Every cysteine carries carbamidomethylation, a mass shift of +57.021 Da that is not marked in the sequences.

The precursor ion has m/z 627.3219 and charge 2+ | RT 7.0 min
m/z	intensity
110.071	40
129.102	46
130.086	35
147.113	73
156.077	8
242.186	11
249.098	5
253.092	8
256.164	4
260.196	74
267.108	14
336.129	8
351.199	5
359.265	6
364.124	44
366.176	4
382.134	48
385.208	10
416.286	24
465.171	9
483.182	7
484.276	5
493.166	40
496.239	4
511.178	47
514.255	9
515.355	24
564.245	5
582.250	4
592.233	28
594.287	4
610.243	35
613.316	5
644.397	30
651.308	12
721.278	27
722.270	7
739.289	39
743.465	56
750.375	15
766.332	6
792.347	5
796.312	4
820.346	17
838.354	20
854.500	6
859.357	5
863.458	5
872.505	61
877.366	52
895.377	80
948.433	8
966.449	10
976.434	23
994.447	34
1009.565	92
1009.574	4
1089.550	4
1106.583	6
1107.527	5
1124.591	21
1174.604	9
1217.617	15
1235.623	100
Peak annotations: 1009.565 is y(9) | 895.377 is b(8) | 260.196 is y(2) | 147.113 is y(1) | 872.505 is y(8) | 743.465 is y(7) | 877.366 is b(8)-H2O | 382.134 is b(3) | 511.178 is b(4) | 129.102 is y(1)-H2O | 364.124 is b(3)-H2O | 110.071 is imm(H) | 493.166 is b(4)-H2O | 739.289 is b(6) | 130.086 is y(1)-NH3 | 610.243 is b(5) | 994.447 is b(9) | 644.397 is y(6) | 592.233 is b(5)-H2O | 721.278 is b(6)-H2O | 416.286 is y(4) | 515.355 is y(5) | 976.434 is b(9)-H2O | 1124.591 is y(10) | 838.354 is b(7) | 820.346 is b(7)-H2O | 267.108 is internal-HE | 242.186 is y(2)-H2O | 385.208 is internal-VEVG | 966.449 is a(9) | 253.092 is internal-DH | 483.182 is a(4) | 1106.583 is y(10)-H2O | 359.265 is y(3) | 854.500 is y(8)-H2O | 1107.527 is b(10) | 249.098 is internal-HE-H2O | 366.176 is internal-HEV | 256.164 is internal-VGV | 582.250 is a(5)
Putative peptide: EDHEVEVGVLK
Match confidence: confident
Other candidates: none in contention
Modified residues: none
Elemental formula: C54H88N14O20
Matched intensity: 82%
Bond coverage: 10 of 10
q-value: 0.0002
Precursor neutral mass: 1252.629 Da
Residues the ladder does not order: none

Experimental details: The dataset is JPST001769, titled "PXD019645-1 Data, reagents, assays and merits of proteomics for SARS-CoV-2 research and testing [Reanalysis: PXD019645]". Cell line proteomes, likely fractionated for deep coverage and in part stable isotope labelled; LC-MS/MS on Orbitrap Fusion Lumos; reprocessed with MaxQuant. Digestion: trypsin. Recorded on Orbitrap Fusion Lumos.